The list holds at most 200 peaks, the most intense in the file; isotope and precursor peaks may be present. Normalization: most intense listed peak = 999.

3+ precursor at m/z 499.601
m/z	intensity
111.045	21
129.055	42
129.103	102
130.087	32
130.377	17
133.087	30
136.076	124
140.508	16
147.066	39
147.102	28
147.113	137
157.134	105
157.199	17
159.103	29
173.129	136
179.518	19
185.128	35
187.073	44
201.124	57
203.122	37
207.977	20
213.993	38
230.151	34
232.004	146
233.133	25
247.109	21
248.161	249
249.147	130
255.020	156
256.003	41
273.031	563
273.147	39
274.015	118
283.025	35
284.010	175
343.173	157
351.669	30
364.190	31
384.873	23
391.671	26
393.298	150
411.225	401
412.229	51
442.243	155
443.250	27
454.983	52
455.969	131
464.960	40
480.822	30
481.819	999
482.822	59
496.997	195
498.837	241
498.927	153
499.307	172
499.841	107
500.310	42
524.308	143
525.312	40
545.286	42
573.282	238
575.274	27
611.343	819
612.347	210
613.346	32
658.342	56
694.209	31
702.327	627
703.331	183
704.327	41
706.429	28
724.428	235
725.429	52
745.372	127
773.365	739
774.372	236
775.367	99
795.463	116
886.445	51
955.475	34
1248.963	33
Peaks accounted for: 147.11 = y1 +K, 248.16 = y2 +T, 411.23 = y3 +Y, 524.31 = y4 +L, 611.34 = y5 +S, 724.43 = y6 +L, 795.46 = y7 +A, 129.10 = y1-H2O, 130.09 = y1-NH3, 230.15 = y2-H2O, 364.19 = internal-SLY, 136.08 = Y immonium, 412.23 = y3 isotope, 525.31 = y4 isotope, 612.35 = y5 isotope, 613.35 = y5 2nd isotope, 725.43 = y6 isotope
Interpretation: N(+0.98)VKVMEALSLYTK (85%); or NVKVMEALSLYTK with an M+1 precursor (5%)
Deamidation and a 13C precursor both add about 1 Da.
Modified residues: deamidation on N1
Chemical formula: C67H113N15O21S
Matched intensity: 27%
From protein: Signal transducing adapter molecule 1 (STAM, Q92783)
Residues: 361-373
Protein's organism: Homo sapiens
Precursor neutral mass: 1495.781 Da
Order taken from the database: N1-E6

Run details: Species sampled: Homo sapiens. Precursor fragmentation: HCD.